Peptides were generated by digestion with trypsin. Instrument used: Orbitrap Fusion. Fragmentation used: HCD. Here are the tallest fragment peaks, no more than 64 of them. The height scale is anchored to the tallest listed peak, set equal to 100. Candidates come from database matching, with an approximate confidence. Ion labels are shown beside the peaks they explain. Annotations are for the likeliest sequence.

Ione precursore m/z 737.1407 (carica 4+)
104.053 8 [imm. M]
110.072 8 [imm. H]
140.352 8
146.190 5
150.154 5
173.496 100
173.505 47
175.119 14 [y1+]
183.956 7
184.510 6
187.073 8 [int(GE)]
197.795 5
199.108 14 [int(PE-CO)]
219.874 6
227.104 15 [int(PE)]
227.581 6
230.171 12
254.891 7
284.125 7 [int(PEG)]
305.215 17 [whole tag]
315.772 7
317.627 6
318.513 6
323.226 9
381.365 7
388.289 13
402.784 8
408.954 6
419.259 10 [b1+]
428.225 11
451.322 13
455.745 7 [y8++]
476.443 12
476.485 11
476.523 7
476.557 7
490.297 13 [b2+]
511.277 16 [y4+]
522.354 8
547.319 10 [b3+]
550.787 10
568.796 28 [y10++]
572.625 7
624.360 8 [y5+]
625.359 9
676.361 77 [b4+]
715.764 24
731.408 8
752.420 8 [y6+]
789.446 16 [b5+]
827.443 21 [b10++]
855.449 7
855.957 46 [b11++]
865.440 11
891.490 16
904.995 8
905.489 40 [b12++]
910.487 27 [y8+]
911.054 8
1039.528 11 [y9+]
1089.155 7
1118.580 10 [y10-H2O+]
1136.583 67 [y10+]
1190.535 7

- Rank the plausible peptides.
  (tmtpro)-NAGEIGEMK(tmtpro)DGVPEGTQLQAHR
How sure: 0.99
Not ruled out: none found

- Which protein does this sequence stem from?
  Isoform 2 of Y-box-binding protein 3 (Ybx3, Q9JKB3-2), residues 183 to 204; the same sequence is also encoded elsewhere (other genes: 2).

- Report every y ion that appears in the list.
  y1, y4, y5, y6, y8, y9 and y10.